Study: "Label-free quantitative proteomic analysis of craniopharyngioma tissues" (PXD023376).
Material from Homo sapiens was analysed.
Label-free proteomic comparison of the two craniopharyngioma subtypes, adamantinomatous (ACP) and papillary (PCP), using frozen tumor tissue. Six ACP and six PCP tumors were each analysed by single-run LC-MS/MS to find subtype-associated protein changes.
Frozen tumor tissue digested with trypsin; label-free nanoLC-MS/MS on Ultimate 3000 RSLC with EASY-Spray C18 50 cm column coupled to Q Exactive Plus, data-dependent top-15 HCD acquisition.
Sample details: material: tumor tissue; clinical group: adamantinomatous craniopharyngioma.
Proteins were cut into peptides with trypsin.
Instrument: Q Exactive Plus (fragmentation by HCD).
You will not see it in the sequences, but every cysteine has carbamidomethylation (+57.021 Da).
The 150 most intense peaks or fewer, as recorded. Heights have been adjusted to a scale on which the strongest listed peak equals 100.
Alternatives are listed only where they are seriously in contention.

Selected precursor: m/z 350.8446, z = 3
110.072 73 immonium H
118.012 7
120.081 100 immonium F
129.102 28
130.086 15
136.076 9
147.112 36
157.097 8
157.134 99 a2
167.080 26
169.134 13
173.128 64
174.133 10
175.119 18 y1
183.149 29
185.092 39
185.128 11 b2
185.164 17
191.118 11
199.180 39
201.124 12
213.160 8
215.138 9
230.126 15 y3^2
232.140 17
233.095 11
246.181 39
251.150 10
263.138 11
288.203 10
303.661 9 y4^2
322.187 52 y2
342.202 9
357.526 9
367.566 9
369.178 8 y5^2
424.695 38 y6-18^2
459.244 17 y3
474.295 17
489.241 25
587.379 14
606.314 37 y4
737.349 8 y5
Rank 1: AIEMFHFR (0.99)
Elemental formula: C49H71N13O11S
Monoisotopic mass: 1049.5117 Da
Share of listed intensity explained: 46%
Bond coverage: 6 of 7
From protein: Acyl-coenzyme A thioesterase 11 (ACOT11, Q8WXI4)
Location: 266-273
Residues whose order the peaks leave open: A1-I2